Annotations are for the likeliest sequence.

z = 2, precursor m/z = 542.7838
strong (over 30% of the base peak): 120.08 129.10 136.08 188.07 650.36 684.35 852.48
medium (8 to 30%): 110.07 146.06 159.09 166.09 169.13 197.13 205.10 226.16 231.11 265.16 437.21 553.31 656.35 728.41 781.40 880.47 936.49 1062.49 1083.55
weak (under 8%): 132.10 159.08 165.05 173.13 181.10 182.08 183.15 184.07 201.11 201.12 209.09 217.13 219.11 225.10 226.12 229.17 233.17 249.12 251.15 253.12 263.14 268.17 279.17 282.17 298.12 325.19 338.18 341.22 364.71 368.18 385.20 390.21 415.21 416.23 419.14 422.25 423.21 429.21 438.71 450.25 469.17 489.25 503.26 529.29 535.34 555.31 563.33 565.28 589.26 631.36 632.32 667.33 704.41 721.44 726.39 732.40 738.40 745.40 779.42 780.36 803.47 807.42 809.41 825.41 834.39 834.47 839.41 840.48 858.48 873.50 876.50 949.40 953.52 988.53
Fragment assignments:
205.10 → y(1)
953.52 → y(8)
385.20 → b(3)
555.31 → b(5)
684.35 → b(6)
781.40 → b(7)
880.47 → b(8)
936.49 → y(8)-NH3
368.18 → b(3)-NH3
667.33 → b(6)-NH3
201.11 → a(2)
656.35 → a(6)
852.48 → a(8)
159.09 → imm(W)
Candidate: MPRIGEPVW
Match probability: 0.99
Other contenders: n/a
Modified residues: none
Chemical formula: C50H77N13O12S
Calculated mass: 1083.5535 Da
Error: -0.5 ppm
Matched intensity: 29%
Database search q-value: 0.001
Order not fixed by the main ion series: P2-R3, I4-G5

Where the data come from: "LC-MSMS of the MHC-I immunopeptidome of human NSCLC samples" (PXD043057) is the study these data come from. Sample: Homo sapiens. Experimental condition: material: lung tumor tissue; clinical group: non-small cell lung carcinoma; extract: MHC class I immunoprecipitation (W6/32), eluted peptides. Measurement was carried out with no protease digestion. Acquisition was done on orbitrap.